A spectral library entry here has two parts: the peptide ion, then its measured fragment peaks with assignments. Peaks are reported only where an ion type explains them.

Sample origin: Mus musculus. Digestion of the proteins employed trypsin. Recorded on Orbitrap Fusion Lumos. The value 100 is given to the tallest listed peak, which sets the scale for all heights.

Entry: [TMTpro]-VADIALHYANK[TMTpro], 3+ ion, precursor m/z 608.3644
```text
110.072 100 imm. H
136.076 5 imm. Y
223.156 2 internal LH-CO
251.151 3 internal LH
273.136 6 internal HY-CO
301.131 6 internal HY
305.216 8 whole tag
376.291 3 a1
404.285 11 b1
451.323 11 y1
468.766 4 y5++
475.325 4 b2
512.813 4 b7++
565.363 12 y2
590.350 45 b3
636.404 23 y3
675.440 2 a4
703.434 29 b4
746.478 2 a5
774.471 59 b5
799.466 19 y4
887.557 30 b6
936.527 6 y5
```
Confidence: 99%